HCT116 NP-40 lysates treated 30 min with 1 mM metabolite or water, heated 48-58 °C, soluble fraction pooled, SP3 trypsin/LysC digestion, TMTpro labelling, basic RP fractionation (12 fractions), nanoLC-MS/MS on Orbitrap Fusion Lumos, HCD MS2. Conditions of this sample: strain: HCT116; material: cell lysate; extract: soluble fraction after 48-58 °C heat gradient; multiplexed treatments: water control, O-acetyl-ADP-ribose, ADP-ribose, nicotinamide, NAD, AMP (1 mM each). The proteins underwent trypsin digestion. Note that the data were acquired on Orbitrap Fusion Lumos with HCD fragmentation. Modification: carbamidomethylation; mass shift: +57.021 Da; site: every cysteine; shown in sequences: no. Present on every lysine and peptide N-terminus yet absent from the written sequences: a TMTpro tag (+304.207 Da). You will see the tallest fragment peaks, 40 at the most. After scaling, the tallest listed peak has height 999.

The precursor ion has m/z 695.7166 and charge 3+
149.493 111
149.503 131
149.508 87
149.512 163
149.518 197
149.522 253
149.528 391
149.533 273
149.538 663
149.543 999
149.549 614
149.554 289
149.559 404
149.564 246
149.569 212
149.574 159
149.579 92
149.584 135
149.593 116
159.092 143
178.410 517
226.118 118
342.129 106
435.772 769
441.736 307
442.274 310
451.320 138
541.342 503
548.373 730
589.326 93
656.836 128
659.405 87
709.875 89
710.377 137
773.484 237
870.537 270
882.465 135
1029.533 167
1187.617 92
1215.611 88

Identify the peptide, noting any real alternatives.
HVPEDFWPPQPK
How sure: 99%

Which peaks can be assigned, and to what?
y5++ 435.772 | y2 548.373 | b2 541.342 | b1 442.274 | b5++ 441.736 | y5 870.537 | y4 773.484 | b6 1029.533 | immonium W 159.092 | y1 451.320 | b5 882.465 | b8++ 656.836 | internal-PED 342.129 | a7 1187.617 | b7 1215.611 | y3-NH3 659.405